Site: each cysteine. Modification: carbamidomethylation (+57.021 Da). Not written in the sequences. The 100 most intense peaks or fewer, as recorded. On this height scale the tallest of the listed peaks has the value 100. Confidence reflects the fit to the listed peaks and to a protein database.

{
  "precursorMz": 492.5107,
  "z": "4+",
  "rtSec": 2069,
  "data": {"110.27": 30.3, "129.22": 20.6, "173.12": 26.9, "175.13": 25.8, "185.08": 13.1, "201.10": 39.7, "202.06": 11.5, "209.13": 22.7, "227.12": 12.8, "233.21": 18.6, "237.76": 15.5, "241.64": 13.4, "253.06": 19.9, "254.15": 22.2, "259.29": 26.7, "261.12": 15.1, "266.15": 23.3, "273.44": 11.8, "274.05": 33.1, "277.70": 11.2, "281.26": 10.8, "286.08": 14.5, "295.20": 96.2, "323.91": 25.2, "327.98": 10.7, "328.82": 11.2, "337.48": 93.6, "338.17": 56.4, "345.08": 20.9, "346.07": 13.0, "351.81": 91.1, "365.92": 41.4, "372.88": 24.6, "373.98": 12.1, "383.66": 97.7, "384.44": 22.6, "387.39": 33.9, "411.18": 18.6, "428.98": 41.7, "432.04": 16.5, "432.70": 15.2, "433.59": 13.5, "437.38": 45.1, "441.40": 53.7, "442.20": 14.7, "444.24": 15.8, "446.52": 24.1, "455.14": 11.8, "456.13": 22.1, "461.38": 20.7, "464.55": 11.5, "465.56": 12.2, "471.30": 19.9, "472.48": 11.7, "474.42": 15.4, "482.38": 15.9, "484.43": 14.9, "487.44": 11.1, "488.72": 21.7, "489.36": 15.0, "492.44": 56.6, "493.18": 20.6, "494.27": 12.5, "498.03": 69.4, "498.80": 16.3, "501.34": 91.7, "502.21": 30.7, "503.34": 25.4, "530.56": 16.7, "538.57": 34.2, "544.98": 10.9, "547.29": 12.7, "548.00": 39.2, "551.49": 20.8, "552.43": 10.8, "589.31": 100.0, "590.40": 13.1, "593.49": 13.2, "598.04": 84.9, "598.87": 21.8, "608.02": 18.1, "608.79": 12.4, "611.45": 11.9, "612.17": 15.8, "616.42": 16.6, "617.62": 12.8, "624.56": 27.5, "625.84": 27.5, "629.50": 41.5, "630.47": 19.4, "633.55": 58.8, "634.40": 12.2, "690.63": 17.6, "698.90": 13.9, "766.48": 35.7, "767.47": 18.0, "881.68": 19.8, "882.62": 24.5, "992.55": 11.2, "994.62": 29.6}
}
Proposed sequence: GAHAHDIATVIDHQGVAVR
Estimated confidence: 0.99
Other possibilities: none in contention
Modifications: none; Theoretical neutral mass: 1966.0133 Da; Mass error: +0.2 ppm; Intensity explained: 38%; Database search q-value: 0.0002; Measured neutral mass: 1966.014 Da
Marked peaks:
ion	m/z
Imm-H	110.27
b2	129.22
y1	175.13
b5²⁺	237.76
b3	266.15
b6²⁺	295.20
b7²⁺	351.81
b8²⁺	387.39
y8²⁺	441.40
b10²⁺	487.44
y9²⁺	498.03
y5	501.34
y5 isotope	502.21
y10²⁺	547.29
b6	589.31
b6 isotope	590.40
y11²⁺	598.04
y6-H2O	611.45
y6	629.50
y6 isotope	630.47
y12²⁺	633.55
y7	766.48
y7 isotope	767.47
y9	994.62

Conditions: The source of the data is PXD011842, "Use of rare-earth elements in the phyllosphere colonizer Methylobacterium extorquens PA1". This one is from Methylorubrum extorquens PA1. Recorded for this sample: strain: PA1; material: bacterial cells. Digestion protease: trypsin. Which instrument and fragmentation? Orbitrap Fusion and HCD. MS2 resolution: low (0.5 m/z tolerance).